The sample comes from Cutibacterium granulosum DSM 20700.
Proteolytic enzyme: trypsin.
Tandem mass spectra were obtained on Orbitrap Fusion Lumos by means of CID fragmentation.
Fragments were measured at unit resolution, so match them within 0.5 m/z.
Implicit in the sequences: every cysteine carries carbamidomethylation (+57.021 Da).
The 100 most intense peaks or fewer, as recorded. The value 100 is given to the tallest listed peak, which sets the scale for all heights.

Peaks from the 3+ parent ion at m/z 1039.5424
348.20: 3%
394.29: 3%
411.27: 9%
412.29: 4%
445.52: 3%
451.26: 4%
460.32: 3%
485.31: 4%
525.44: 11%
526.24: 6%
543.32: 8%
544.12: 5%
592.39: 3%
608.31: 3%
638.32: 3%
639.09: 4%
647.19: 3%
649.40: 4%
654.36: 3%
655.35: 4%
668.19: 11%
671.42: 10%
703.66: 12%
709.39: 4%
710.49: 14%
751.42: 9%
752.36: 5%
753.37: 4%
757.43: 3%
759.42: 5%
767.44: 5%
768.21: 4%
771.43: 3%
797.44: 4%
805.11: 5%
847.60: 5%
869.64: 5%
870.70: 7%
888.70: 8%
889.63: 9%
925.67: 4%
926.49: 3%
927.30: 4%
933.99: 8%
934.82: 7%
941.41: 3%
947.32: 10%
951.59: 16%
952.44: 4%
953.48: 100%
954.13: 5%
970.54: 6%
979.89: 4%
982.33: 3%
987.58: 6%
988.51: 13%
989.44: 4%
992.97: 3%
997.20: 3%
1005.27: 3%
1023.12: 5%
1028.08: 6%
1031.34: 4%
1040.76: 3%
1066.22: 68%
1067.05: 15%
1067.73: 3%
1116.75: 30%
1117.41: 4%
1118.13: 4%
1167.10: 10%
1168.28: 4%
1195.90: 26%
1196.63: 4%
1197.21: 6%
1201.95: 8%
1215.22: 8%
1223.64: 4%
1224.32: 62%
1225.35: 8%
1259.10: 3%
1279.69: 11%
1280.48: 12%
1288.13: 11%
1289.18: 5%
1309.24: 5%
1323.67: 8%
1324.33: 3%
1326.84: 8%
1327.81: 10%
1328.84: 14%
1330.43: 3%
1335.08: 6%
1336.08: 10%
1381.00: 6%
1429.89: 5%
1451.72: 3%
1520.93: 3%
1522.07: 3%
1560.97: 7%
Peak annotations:
460.32  y4
543.32  b5
668.19  y12^2
671.42  b6
703.66  y13^2 or b15-H2O^2
1167.10  y23^2
1223.64  y25^2
1288.13  y26^2
1323.67  y27^2
Candidate: EMPNAQGGTTPGGIISAEAPIHVSNVQLVTK
Assignment confidence: fairly confident, 90%
PTMs: none
Molecular formula: C134H222N38O45S
Calculated monoisotopic mass: 3115.5972 Da
Matched intensity: 9%
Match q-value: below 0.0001
Organism: Cutibacterium granulosum